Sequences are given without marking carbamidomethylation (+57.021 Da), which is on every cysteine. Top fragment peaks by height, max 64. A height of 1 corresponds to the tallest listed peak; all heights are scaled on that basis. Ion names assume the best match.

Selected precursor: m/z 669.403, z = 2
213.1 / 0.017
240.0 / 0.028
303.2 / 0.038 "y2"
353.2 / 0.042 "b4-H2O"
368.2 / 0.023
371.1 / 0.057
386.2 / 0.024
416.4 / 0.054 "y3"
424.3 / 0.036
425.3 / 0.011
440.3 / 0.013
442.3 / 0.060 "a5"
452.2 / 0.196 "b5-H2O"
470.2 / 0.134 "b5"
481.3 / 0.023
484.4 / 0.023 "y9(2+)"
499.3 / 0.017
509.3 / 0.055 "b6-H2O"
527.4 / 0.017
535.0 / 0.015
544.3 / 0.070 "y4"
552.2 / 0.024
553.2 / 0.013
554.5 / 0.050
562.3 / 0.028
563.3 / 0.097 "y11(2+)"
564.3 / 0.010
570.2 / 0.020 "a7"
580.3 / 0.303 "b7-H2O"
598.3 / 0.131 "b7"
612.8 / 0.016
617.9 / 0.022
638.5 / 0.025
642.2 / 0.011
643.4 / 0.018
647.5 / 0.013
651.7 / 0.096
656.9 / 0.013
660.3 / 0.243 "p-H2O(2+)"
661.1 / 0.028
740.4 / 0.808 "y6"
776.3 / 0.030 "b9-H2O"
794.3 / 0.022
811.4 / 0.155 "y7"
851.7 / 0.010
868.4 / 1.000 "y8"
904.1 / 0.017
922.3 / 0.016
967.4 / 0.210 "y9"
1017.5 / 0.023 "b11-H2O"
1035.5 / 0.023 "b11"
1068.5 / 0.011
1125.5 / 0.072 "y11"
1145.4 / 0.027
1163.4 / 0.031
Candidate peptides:
- LVGTVGAPVQLQR [99%]
Chemical formula: C59H104N18O17 | Share of listed intensity explained: 83% | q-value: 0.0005 | Precursor neutral mass: 1336.791 Da

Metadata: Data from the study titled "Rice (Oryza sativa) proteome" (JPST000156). The sample was obtained from Oryza sativa. Experimental condition: material: undifferentiated cultured cells; extract: tryptic digest; fraction: IEF fraction 5. The proteins underwent trypsin digestion. For these measurements the instrument was LTQ Orbitrap. Fragments were measured at unit resolution, so match them within 0.5 m/z.